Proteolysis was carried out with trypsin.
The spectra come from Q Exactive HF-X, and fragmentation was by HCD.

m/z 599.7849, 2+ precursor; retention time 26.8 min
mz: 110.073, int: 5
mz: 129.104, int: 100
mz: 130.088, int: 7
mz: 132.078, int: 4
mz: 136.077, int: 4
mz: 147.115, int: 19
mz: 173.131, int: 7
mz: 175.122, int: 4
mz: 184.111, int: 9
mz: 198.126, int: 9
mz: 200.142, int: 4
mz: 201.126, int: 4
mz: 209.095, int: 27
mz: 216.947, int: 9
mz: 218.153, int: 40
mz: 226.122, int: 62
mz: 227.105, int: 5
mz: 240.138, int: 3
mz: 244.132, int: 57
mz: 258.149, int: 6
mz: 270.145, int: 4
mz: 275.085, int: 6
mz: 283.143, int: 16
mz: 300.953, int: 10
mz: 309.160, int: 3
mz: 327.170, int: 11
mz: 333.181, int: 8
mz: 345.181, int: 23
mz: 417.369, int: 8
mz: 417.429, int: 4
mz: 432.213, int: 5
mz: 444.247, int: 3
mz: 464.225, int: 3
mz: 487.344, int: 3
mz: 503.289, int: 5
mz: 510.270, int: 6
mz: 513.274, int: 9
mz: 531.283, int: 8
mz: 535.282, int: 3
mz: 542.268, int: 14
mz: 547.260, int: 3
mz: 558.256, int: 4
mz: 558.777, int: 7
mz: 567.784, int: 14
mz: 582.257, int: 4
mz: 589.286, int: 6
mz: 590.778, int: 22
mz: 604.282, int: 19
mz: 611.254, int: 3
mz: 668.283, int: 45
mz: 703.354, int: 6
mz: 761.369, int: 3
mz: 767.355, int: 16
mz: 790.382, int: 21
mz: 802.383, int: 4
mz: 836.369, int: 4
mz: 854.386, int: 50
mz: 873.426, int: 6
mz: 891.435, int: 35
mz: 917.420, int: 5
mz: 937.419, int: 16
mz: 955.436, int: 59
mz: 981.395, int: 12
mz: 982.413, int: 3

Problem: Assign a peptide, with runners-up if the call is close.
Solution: {"DKTSVGM[+15.9949]MDAK": "85%", "DKTSVGMM[+15.9949]DAK": "10%"}

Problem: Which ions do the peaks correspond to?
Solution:
  129.104 y1-H2O
  130.088 y1-NH3
  147.115 y1
  200.142 y2-H2O
  201.126 y2-NH3
  218.153 y2
  226.122 b2-H2O
  227.105 b2-NH3
  244.132 b2
  327.170 b3-H2O
  333.181 y3
  345.181 b3
  432.213 b4
  464.225 y4
  503.289 a5
  510.270 y10-CH4SO²⁺
  513.274 b5-H2O
  531.283 b5
  542.268 y10²⁺
  547.260 y5-CH4SO
  567.784 parent-CH4SO²⁺
  590.778 parent-H2O²⁺
  604.282 y6-CH4SO
  611.254 y5
  668.283 y6
  703.354 y7-CH4SO
  767.355 y7
  790.382 y8-CH4SO
  802.383 b8-CH4SO
  836.369 y8-H2O
  854.386 y8
  891.435 y9-CH4SO
  917.420 b9-CH4SO
  937.419 y9-H2O
  955.436 y9

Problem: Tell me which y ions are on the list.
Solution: y1, y2, y3, y4, y5, y6, y7, y8, y9 and y10.